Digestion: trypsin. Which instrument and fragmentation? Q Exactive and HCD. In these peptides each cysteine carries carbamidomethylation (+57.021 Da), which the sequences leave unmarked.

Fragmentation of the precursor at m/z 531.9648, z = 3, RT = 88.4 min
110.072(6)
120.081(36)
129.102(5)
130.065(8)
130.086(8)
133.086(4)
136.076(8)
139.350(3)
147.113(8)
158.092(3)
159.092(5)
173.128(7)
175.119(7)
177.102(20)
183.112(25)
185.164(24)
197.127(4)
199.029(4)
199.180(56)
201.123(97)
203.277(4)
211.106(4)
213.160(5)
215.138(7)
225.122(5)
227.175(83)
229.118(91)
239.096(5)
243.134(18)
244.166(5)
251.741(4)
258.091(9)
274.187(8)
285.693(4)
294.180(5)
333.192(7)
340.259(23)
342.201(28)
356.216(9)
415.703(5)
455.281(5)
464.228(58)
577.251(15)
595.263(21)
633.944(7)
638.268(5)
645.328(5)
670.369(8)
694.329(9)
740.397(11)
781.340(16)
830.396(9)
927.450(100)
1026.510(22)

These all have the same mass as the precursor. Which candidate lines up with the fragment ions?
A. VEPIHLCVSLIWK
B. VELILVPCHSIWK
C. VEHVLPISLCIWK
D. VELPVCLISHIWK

Candidate B: VELILVPCHSIWK. In terms of matched b and y ions, the counts are 3 for A, 11 for B, 3 for C and 5 for D.

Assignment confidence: 0.99
Peak annotations: y1 147.113, y2 333.192, y5 670.369, y6 830.396, y6^2 415.703, y7 927.450, y7^2 464.228, y8 1026.510, b2 229.118, b3 342.201, b4 455.281, y1-H2O 129.102, y1-NH3 130.086, b2-H2O 211.106, a2 201.123, internal LV-CO 185.164, internal VP 197.127, internal LI-CO 199.180, internal LV 213.160, internal EL-CO 215.138, internal EL-H2O 225.122, internal LI 227.175, internal EL 243.134, internal PC 258.091, internal LIL 340.259, internal ELI 356.216, internal PCHSI 595.263, internal PCHSIW 781.340, immonium H 110.072, immonium W 159.092